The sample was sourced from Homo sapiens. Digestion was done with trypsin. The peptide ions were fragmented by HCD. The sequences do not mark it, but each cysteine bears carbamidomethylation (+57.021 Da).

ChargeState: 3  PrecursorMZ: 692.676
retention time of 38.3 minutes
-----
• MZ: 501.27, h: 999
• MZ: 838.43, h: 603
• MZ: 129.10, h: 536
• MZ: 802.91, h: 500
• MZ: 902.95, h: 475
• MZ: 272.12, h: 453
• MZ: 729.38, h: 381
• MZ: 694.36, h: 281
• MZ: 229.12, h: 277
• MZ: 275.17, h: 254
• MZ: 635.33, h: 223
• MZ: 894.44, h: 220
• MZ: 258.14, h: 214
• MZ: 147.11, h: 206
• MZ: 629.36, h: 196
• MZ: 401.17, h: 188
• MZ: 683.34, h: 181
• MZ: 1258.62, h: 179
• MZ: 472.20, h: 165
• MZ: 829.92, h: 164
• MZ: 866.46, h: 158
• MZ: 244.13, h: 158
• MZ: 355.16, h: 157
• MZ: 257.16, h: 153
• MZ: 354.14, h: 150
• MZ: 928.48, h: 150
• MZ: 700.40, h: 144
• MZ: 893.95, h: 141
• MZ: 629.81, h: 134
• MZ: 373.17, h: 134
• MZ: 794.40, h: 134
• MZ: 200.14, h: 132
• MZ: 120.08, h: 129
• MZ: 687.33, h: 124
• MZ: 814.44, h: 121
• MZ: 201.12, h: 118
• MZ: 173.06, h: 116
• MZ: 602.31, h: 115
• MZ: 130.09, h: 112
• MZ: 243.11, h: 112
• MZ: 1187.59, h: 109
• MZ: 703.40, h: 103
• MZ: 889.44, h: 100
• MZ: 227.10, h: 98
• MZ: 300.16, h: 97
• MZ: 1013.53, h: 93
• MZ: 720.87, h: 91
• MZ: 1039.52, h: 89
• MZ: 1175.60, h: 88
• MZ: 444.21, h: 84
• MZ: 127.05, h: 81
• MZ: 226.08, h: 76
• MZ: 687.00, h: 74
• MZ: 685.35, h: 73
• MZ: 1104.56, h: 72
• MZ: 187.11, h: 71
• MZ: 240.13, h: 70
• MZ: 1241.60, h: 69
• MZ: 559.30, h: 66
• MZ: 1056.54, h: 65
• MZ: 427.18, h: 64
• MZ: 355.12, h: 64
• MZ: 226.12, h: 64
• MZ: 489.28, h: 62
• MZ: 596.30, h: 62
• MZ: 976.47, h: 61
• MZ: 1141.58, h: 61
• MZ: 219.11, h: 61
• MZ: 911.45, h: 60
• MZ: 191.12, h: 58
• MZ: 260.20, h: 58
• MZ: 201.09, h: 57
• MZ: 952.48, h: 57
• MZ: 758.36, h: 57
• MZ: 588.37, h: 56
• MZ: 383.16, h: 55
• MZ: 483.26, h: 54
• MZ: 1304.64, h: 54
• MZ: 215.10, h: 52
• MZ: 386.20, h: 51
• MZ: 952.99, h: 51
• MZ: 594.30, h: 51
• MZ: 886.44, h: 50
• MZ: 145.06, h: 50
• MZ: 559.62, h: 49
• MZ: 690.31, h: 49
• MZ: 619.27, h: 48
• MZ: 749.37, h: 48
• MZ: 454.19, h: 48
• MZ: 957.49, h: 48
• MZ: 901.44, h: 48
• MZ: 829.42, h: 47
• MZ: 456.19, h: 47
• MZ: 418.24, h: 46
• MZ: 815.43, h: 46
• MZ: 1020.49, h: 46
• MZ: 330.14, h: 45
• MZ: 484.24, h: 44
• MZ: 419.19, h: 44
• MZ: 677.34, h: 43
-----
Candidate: GDVEAFAKAMQNNAKPEQK
Confidence in the match: high
Mods: none | Formula: C88H142N26O30S | Bonds covered: 16 of 18 | From protein: Proteasomal ubiquitin receptor ADRM1 (ADRM1, Q16186) | Residues: 372-390 | Species: Homo sapiens | Observed mass: 2075.006 Da | Order not shown by the fragments: G1-D2, P16-E17
Fragment annotation: {"120.08": "imm. F", "129.10": "y1-H2O", "130.09": "y1-NH3", "145.06": "a2", "147.11": "y1", "173.06": "b2", "187.11": "int DV-CO", "191.12": "int AF-CO", "200.14": "int AK", "201.09": "int EA", "201.12": "int VE-CO", "215.10": "int DV", "219.11": "int AF", "227.10": "int PE", "229.12": "int VE", "243.11": "int QN", "244.13": "a3", "257.16": "y2-H2O", "258.14": "y2-NH3", "272.12": "b3", "275.17": "y2", "300.16": "int VEA", "355.16": "int PEQ", "373.17": "a4", "383.16": "b4-H2O", "386.20": "y3-H2O", "401.17": "b4", "418.24": "int AFAK", "419.19": "int EAFA", "444.21": "a5", "454.19": "b5-H2O", "472.20": "b5", "483.26": "y4-H2O", "484.24": "y4-NH3", "501.27": "y4", "594.30": "y10^2", "602.31": "y16^3", "619.27": "b6", "629.36": "y5", "629.81": "y11^2", "635.33": "y17^3", "685.35": "y12-NH3^2", "687.00": "precursor-NH3^3", "687.33": "precursor-NH3^3 iso1", "690.31": "b7", "700.40": "y6", "720.87": "y13-NH3^2", "729.38": "y13^2", "794.40": "y14-NH3^2", "802.91": "y14^2", "814.44": "y7", "829.42": "y15-H2O^2", "829.92": "y15-NH3^2", "838.43": "y15^2", "889.44": "b9", "893.95": "y16-H2O^2", "894.44": "y16-NH3^2", "901.44": "b17^2", "902.95": "y16^2", "911.45": "y8-NH3", "928.48": "y8", "952.48": "y17^2", "1020.49": "b10", "1039.52": "y9-NH3", "1056.54": "y9", "1187.59": "y10", "1241.60": "y11-NH3", "1258.62": "y11"}